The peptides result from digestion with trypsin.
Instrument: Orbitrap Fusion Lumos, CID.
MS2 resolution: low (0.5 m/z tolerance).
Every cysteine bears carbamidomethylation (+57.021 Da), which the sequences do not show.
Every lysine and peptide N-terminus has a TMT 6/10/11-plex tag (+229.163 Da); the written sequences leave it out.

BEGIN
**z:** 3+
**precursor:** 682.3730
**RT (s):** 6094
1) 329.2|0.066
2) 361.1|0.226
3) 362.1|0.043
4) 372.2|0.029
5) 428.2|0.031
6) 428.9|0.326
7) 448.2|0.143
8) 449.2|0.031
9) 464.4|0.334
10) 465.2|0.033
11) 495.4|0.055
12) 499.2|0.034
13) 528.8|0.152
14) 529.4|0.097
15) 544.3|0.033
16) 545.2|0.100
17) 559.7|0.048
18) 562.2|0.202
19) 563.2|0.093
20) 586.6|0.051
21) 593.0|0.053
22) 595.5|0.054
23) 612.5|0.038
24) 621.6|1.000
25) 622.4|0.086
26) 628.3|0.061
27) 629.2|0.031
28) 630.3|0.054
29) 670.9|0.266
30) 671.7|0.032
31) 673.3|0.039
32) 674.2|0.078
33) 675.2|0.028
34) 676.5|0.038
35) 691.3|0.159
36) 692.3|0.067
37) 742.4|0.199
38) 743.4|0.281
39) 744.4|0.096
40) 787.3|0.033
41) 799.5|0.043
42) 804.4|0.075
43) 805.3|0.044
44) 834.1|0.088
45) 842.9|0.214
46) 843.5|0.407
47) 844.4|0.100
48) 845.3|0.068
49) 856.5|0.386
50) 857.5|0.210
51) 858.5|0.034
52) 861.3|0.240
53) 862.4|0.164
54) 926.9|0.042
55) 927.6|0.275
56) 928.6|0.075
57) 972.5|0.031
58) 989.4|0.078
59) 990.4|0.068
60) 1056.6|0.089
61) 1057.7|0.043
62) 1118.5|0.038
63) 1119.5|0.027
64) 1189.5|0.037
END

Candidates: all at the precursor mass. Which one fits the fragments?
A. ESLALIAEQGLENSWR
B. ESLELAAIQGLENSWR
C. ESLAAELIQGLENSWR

Option A, ESLALIAEQGLENSWR. The b and y ions that match come to 18 for A, 13 for B and 14 for C.

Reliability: 99%
Marked peaks:
361.1  y2
362.1  y2+i
428.2  b2-18
428.9  b6^2
448.2  y3
449.2  y3+i
464.4  b7^2
495.4  y8^2
528.8  b8^2
544.3  y4-18
545.2  y4-17
559.7  y9^2
562.2  y4
563.2  y4+i
593.0  b9^2
595.5  y10^2
621.6  b10^2
630.3  b4
673.3  y5-18
691.3  y5
692.3  y5+i
742.4  b12^2
743.4  b5
744.4  b5+i
787.3  y6-17
799.5  b13^2
804.4  y6
805.3  y6+i
834.1  b14-18^2
842.9  b14^2
856.5  b6
857.5  b6+i
861.3  y7
862.4  y7+i
927.6  b7
928.6  b7+i
989.4  y8
1056.6  b8
1057.7  b8+i
1118.5  y9
1119.5  y9+i
1189.5  y10